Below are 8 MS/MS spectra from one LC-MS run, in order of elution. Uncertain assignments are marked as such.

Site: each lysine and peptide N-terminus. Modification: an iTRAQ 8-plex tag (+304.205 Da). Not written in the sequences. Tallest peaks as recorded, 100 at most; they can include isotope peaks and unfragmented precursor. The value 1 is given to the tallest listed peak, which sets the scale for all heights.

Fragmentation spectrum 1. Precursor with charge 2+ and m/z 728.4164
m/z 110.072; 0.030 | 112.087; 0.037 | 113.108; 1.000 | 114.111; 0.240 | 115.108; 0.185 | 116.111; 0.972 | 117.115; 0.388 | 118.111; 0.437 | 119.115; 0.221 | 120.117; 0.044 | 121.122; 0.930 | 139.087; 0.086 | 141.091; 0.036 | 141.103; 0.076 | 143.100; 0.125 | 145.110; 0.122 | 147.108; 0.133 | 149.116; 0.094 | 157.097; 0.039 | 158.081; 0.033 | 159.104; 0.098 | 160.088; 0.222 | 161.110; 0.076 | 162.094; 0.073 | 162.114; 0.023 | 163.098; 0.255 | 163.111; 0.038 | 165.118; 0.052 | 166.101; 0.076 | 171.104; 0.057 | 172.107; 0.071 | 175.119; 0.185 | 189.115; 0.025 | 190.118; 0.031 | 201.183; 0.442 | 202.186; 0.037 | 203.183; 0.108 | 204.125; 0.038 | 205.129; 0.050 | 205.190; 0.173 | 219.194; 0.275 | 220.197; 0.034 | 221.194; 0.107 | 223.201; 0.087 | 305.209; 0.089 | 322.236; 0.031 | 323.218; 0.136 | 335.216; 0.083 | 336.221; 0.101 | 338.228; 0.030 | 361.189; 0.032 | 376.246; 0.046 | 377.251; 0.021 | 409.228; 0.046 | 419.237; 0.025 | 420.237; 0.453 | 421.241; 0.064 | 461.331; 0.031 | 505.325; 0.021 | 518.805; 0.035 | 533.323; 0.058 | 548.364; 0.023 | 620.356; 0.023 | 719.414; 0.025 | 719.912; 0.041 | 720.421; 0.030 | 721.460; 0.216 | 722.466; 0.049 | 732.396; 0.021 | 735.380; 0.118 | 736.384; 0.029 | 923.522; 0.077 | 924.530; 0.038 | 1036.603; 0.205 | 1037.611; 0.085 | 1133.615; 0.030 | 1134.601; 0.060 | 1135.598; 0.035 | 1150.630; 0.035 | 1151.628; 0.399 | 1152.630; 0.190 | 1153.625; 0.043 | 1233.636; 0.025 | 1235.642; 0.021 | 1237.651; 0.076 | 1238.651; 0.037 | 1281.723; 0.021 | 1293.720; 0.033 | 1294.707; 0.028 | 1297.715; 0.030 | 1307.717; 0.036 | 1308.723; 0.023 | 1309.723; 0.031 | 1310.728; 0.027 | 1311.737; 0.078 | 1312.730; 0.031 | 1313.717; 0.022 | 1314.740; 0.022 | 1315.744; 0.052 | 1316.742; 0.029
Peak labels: 175.119 = y1 +R, 721.460 = y3 +NK, 923.522 = y5 +SD, 1036.603 = y6 +I, 518.805 = y6++, 420.237 = b1 +D, 533.323 = b2 +I, 620.356 = b3 +S, 735.380 = b4 +D, 1281.723 = b6 +NK, 505.325 = a2, 719.414 = p-H2O++, 719.912 = p-NH3++, 112.087 = R-NH3 immonium, 113.108 = reporter ion, 114.111 = reporter ion, 115.108 = reporter ion, 116.111 = reporter ion, 117.115 = reporter ion, 118.111 = reporter ion, 119.115 = reporter ion, 120.117 = reporter ion, 121.122 = reporter ion, 421.241 = b1 13C, 722.466 = y3 13C, 736.384 = b4 13C, 924.530 = y5 13C, 1037.611 = y6 13C
Top candidate: DISDNKR (fairly confident)
Modifications: only the fixed ones
Cleavages seen: 5 of 6

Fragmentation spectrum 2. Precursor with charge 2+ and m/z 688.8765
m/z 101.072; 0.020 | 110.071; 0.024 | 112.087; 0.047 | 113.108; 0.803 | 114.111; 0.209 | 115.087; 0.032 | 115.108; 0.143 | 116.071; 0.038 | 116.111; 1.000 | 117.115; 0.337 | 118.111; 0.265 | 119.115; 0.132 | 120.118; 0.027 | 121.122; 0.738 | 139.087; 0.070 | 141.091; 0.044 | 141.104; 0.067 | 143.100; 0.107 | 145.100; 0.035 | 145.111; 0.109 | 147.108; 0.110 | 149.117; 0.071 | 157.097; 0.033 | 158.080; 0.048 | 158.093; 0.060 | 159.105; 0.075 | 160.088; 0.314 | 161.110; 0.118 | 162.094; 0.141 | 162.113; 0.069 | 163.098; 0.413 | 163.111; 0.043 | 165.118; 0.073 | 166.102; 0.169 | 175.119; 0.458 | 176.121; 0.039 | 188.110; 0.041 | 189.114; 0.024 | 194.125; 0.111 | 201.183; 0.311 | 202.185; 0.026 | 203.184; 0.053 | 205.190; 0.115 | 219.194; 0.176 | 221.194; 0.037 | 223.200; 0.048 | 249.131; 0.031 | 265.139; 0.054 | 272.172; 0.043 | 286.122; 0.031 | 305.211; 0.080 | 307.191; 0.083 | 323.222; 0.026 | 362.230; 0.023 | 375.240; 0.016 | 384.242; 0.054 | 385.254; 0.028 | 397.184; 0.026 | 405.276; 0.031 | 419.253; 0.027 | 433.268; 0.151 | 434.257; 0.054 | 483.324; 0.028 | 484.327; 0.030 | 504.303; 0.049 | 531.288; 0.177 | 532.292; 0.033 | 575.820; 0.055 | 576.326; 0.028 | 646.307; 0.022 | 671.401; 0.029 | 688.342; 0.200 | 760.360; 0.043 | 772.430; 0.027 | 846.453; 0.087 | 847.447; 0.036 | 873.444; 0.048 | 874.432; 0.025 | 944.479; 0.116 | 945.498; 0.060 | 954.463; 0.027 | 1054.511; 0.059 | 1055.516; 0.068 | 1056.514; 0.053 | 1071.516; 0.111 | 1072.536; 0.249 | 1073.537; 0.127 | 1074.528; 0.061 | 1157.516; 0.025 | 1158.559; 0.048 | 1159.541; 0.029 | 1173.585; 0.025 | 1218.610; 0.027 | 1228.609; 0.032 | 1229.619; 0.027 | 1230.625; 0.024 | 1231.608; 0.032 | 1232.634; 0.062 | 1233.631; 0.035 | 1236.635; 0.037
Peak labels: 175.119 = y1 +R, 531.288 = y4 +VQE, 646.307 = y5 +D, 760.360 = y6 +N, 873.444 = y7 +L, 944.479 = y8 +A, 433.268 = b1 +Q, 504.303 = b2 +A, 846.453 = b5 +LND, 158.093 = y1-NH3, 405.276 = a1, 101.072 = Q immonium, 112.087 = R-NH3 immonium, 305.211 = cleaved tag, 113.108 = reporter ion, 114.111 = reporter ion, 115.108 = reporter ion, 116.111 = reporter ion, 117.115 = reporter ion, 118.111 = reporter ion, 119.115 = reporter ion, 120.118 = reporter ion, 121.122 = reporter ion, 176.121 = y1 13C, 532.292 = y4 13C
Top candidate: QALNDVQER (confident)
Modifications: only the fixed ones
Cleavages seen: 6 of 8
Protein match: FAD synthase (A0A3Q1GR78)
Position in protein: 382-390

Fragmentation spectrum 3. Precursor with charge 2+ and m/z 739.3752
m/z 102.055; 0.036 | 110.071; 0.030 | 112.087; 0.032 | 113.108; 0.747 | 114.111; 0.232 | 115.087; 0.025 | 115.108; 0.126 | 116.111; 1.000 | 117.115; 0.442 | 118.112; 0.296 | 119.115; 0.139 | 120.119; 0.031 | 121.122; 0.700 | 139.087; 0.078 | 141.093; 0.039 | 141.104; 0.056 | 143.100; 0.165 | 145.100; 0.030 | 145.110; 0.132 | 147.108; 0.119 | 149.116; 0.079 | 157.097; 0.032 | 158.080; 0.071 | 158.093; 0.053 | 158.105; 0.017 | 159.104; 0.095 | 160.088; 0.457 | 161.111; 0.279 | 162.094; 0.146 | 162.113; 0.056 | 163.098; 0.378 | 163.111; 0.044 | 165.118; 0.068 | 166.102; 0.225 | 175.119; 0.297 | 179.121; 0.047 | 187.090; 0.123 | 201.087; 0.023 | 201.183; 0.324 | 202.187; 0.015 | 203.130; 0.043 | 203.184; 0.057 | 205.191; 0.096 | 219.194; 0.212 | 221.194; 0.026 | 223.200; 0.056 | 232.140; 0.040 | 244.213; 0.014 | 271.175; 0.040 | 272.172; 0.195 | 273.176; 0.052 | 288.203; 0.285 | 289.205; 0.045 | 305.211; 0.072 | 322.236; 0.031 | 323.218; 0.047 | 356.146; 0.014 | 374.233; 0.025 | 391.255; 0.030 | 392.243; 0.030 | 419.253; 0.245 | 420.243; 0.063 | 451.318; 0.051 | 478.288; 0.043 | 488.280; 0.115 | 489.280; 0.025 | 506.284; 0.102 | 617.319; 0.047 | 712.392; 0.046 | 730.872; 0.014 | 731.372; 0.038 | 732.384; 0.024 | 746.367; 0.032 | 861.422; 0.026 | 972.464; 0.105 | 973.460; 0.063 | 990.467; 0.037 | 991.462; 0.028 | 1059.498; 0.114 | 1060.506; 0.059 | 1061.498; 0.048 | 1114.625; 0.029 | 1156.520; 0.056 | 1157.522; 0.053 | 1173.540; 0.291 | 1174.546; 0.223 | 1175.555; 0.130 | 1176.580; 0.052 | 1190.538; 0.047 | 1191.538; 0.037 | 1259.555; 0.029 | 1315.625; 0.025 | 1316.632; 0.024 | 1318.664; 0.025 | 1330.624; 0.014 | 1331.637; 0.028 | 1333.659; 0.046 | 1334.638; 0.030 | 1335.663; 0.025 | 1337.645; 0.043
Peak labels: 175.119 = y1 +R, 288.203 = y2 +L, 488.280 = y4 +AE, 617.319 = y5 +E, 746.367 = y6 +E, 972.464 = y8 +PE, 1059.498 = y9 +S, 419.253 = b1 +N, 506.284 = b2 +S, 861.422 = b5 +PEE, 990.467 = b6 +E, 1190.538 = b8 +AE, 158.093 = y1-NH3, 271.175 = y2-NH3, 1173.540 = b8-NH3, 391.255 = a1, 478.288 = a2, 730.872 = p-NH3++, 356.146 = internal-PEE, 102.055 = E immonium, 112.087 = R-NH3 immonium, 305.211 = cleaved tag, 113.108 = reporter ion, 114.111 = reporter ion, 115.108 = reporter ion, 116.111 = reporter ion, 117.115 = reporter ion, 118.112 = reporter ion, 119.115 = reporter ion, 120.119 = reporter ion, 121.122 = reporter ion, 289.205 = y2 13C, 489.280 = y4 13C, 973.460 = y8 13C, 991.462 = b6 13C, 1060.506 = y9 13C, 1174.546 = b8-NH3 13C, 1175.555 = b8-NH3 13C2, 1191.538 = b8 13C
Top candidate: NSPEEEAELR (confident)
Modifications: only the fixed ones
Cleavages seen: 7 of 9
Protein match: BAG family molecular chaperone regulator 1 (A0A3Q1F897)
Position in protein: 84-93

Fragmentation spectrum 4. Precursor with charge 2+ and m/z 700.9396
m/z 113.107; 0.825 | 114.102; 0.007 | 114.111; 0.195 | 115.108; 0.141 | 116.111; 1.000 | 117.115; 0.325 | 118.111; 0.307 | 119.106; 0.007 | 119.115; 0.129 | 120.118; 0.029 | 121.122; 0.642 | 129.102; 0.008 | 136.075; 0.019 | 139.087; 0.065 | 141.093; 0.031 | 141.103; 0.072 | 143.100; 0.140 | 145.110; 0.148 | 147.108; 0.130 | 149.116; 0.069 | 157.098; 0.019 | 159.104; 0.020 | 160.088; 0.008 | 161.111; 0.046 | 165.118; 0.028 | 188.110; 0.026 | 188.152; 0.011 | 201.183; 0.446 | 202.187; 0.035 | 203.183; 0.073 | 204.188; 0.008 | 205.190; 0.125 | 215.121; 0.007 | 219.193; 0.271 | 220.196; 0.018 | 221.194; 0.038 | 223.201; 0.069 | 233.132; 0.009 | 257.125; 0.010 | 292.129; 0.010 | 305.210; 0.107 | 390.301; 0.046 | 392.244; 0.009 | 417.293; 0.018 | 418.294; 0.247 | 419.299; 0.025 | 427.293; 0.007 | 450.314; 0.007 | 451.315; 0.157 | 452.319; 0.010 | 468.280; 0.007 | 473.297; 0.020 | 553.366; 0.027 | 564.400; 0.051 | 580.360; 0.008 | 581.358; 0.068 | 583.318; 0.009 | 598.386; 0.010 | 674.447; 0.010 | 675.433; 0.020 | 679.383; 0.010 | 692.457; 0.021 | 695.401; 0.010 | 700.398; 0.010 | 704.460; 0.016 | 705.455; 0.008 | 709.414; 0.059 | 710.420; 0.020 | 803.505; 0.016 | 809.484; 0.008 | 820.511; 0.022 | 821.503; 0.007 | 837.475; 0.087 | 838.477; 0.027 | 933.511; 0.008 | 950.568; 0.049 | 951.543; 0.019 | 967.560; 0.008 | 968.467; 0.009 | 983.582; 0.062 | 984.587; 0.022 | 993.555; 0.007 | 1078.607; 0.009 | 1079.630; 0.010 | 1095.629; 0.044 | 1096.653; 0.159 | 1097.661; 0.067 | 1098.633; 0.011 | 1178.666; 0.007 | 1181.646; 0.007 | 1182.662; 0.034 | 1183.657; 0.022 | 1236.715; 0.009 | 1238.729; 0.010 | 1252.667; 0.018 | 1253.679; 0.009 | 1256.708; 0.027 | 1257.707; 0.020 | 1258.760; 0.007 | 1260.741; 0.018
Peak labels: 451.315 = y1 +K, 564.400 = y2 +L, 820.511 = y5 +NAA, 468.280 = b1 +Y, 581.358 = b2 +L, 695.401 = b3 +N, 837.475 = b5 +AA, 950.568 = b6 +L, 553.366 = a2, 809.484 = a5, 136.075 = Y immonium, 305.210 = cleaved tag, 113.107 = reporter ion, 114.102 = reporter ion, 114.111 = reporter ion, 115.108 = reporter ion, 116.111 = reporter ion, 117.115 = reporter ion, 118.111 = reporter ion, 119.106 = reporter ion, 119.115 = reporter ion, 120.118 = reporter ion, 121.122 = reporter ion, 452.319 = y1 13C, 838.477 = b5 13C
Top candidate: YLNAALK (tentative); or YLQLGAK (doubtful)
The fragments do not clearly separate these candidates.

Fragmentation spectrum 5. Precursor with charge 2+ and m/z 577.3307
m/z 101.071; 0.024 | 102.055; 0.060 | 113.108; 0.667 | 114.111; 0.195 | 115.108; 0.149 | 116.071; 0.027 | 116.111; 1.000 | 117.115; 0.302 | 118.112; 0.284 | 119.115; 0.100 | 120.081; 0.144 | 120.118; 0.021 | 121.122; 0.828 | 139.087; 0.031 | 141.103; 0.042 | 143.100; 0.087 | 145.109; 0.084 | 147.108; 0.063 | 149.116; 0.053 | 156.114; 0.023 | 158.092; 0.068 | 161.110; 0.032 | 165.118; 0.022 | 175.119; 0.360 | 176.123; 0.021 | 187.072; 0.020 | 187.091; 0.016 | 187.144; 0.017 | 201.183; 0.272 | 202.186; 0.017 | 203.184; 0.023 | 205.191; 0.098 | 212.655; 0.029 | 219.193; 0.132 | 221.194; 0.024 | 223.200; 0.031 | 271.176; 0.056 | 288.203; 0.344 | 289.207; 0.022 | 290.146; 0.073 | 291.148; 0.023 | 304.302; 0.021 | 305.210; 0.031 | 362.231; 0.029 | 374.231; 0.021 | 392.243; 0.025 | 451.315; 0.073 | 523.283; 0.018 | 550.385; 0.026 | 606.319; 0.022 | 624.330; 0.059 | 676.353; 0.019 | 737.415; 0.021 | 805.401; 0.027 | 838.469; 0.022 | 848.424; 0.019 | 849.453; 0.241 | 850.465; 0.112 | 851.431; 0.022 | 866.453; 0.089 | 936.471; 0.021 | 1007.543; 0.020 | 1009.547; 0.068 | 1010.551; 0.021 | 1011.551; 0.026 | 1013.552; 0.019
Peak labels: 175.119 = y1 +R, 288.203 = y2 +I, 392.243 = b1 +S, 523.283 = b2 +M, 624.330 = b3 +T, 737.415 = b4 +I, 866.453 = b5 +E, 158.092 = y1-NH3, 271.176 = y2-NH3, 606.319 = b3-H2O, 102.055 = E immonium, 305.210 = cleaved tag, 113.108 = reporter ion, 114.111 = reporter ion, 115.108 = reporter ion, 116.111 = reporter ion, 117.115 = reporter ion, 118.112 = reporter ion, 119.115 = reporter ion, 120.118 = reporter ion, 121.122 = reporter ion, 176.123 = y1 13C, 289.207 = y2 13C
Top candidate: SMTIEIR (confident)
Modifications: only the fixed ones
Cleavages seen: 6 of 6
Protein match: Succinate dehydrogenase [ubiquinone] flavoprotein subunit, mitochondrial (A0A3Q1G2I6)
Position in protein: 345-351

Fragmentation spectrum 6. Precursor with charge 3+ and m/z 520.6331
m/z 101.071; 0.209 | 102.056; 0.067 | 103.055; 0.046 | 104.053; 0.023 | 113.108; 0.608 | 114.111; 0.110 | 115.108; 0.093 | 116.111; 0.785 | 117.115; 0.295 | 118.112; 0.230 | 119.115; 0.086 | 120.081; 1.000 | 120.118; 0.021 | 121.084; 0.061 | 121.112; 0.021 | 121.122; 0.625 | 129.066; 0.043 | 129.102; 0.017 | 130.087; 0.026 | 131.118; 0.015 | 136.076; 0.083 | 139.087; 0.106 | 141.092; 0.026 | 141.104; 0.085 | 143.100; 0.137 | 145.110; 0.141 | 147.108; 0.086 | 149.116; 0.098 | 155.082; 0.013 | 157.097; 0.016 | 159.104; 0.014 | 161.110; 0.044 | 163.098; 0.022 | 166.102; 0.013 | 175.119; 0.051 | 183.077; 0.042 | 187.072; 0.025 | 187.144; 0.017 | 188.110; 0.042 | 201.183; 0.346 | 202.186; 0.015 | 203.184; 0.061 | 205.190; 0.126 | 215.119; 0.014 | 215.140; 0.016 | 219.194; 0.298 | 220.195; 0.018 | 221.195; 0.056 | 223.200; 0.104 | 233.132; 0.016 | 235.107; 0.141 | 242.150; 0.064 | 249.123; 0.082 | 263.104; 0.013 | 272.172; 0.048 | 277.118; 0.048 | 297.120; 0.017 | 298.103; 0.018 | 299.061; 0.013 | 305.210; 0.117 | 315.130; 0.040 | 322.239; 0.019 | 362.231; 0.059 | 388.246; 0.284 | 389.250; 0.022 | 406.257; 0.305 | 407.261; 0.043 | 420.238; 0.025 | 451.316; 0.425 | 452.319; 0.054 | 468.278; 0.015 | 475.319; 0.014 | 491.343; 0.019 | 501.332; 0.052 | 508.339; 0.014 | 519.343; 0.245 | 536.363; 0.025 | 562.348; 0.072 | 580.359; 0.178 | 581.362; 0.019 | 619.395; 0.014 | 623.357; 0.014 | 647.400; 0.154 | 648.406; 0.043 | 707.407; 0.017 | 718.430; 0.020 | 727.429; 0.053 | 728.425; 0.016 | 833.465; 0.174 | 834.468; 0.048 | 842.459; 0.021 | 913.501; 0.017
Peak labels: 451.316 = y1 +K, 580.359 = y2 +E, 727.429 = y3 +F, 842.459 = y4 +D, 913.501 = y5 +A, 406.257 = b1 +T, 647.400 = b3 +LQ, 718.430 = b4 +A, 833.465 = b5 +D, 562.348 = y2-H2O, 501.332 = b2-H2O, 491.343 = a2, 619.395 = a3, 315.130 = internal-QAD, 101.071 = Q immonium, 102.056 = E immonium, 305.210 = cleaved tag, 113.108 = reporter ion, 114.111 = reporter ion, 115.108 = reporter ion, 116.111 = reporter ion, 117.115 = reporter ion, 118.112 = reporter ion, 119.115 = reporter ion, 120.118 = reporter ion, 121.112 = reporter ion, 121.122 = reporter ion, 407.261 = b1 13C, 452.319 = y1 13C, 581.362 = y2 13C, 648.406 = b3 13C, 834.468 = b5 13C
Top candidate: TLQADFEK (confident)
Modifications: only the fixed ones
Cleavages seen: 6 of 7
Protein match: Acyl-CoA binding domain containing 7 (A0A3Q1FUJ5)
Position in protein: 2-9

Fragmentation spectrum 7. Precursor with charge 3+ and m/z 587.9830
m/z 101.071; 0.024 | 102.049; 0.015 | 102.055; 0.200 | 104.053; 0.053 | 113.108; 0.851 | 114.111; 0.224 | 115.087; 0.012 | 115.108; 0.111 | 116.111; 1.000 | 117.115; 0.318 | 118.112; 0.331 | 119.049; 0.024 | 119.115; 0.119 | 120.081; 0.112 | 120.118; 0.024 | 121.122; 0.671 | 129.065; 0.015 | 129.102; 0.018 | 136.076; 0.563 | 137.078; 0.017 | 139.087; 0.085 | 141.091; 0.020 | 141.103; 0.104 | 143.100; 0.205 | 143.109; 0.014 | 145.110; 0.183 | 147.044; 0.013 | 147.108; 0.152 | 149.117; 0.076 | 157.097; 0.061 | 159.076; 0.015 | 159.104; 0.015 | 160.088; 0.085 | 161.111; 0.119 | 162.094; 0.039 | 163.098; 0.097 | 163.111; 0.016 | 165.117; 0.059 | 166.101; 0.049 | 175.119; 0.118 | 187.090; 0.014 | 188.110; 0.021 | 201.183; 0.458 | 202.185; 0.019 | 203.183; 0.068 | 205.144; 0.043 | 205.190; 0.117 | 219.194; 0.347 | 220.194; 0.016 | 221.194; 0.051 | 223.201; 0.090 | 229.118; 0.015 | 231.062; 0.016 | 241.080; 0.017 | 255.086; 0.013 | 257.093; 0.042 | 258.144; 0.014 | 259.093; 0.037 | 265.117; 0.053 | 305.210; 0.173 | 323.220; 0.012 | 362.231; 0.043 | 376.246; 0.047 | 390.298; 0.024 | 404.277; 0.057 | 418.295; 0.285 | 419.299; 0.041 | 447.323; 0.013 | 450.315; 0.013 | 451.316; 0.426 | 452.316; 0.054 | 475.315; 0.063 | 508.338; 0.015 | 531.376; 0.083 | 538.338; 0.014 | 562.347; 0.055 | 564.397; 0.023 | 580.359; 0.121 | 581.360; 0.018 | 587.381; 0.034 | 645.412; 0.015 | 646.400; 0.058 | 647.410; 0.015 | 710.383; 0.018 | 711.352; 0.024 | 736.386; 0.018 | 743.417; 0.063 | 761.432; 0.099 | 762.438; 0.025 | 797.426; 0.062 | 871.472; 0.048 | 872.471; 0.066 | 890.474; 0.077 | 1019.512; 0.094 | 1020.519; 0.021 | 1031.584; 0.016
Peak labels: 451.316 = y1 +K, 580.359 = y2 +E, 743.417 = y3 +Y, 872.471 = y4 +E, 418.295 = b1 +I, 531.376 = b2 +I, 646.400 = b3 +D, 761.432 = b4 +D, 890.474 = b5 +E, 1019.512 = b6 +E, 562.347 = y2-H2O, 390.298 = a1, 102.055 = E immonium, 136.076 = Y immonium, 305.210 = cleaved tag, 113.108 = reporter ion, 114.111 = reporter ion, 115.108 = reporter ion, 116.111 = reporter ion, 117.115 = reporter ion, 118.112 = reporter ion, 119.115 = reporter ion, 120.118 = reporter ion, 121.122 = reporter ion, 137.078 = Y immonium 13C, 419.299 = b1 13C, 452.316 = y1 13C, 581.360 = y2 13C, 647.410 = b3 13C, 762.438 = b4 13C, 1020.519 = b6 13C
Top candidate: IIDDEEYEK (confident)
Modifications: only the fixed ones
Cleavages seen: 8 of 8

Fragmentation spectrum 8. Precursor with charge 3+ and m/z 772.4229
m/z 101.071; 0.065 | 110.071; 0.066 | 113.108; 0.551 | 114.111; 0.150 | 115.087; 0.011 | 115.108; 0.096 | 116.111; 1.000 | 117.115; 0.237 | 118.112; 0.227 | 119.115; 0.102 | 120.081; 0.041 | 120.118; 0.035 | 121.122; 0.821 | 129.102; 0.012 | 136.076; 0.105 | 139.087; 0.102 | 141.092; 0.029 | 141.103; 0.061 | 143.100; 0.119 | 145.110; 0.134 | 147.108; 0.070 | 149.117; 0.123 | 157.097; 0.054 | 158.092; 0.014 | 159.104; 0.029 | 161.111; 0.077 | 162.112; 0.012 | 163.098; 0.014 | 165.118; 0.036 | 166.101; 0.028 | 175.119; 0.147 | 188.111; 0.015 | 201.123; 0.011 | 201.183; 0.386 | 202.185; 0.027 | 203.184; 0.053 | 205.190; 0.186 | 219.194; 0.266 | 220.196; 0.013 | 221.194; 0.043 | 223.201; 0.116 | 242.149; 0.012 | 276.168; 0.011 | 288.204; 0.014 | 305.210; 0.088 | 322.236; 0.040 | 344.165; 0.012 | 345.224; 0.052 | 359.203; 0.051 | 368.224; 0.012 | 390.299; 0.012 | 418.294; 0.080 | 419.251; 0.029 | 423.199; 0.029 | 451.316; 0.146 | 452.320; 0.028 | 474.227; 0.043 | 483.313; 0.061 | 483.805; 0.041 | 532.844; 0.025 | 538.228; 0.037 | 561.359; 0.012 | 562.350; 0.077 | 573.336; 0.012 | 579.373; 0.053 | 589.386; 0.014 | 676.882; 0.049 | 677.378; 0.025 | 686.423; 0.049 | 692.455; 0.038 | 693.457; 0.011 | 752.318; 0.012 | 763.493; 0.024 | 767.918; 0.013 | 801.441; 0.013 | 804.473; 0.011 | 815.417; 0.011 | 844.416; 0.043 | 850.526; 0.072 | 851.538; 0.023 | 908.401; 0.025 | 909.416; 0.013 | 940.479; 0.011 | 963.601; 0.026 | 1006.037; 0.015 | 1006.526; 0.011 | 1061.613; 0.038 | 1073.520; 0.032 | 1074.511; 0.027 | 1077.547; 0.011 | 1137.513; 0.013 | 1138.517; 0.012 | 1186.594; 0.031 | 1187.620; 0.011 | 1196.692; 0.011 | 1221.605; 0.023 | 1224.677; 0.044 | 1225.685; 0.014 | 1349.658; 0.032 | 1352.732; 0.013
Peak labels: 175.119 = y1 +R, 288.204 = y2 +L, 345.224 = y3 +G, 573.336 = y5 +VE, 686.423 = y6 +I, 801.441 = y7 +D, 1077.547 = y9 +FE, 1221.605 = y11 +GS, 1349.658 = y12 +Q, 419.251 = b1 +N, 815.417 = b9++, 158.092 = y1-NH3, 940.479 = y14-NH3++, 101.071 = Q immonium, 305.210 = cleaved tag, 113.108 = reporter ion, 114.111 = reporter ion, 115.108 = reporter ion, 116.111 = reporter ion, 117.115 = reporter ion, 118.112 = reporter ion, 119.115 = reporter ion, 120.118 = reporter ion, 121.122 = reporter ion
Top candidate: NKDQGSFEDIVEGLR (fairly confident)
Modifications: only the fixed ones
Cleavages seen: 10 of 14
Protein match: Zgc:153867 (A0A3Q1FRS6)
Position in protein: 71-85

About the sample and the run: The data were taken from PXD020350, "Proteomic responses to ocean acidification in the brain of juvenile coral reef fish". Sample: Acanthochromis polyacanthus. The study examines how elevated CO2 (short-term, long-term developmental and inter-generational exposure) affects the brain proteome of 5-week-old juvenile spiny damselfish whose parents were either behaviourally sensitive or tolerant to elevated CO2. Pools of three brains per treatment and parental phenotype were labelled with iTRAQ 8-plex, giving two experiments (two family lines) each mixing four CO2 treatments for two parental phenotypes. Experimental condition: material: whole brain; time: juvenile, 5 weeks old; extract: protein, tryptic peptides, SCX fractionated; mixed channels: control and elevated CO2 (short-term, long-term, inter-generational) for sensitive and tolerant parental phenotypes. Digested with trypsin. The instrument in this experiment was Q Exactive HF.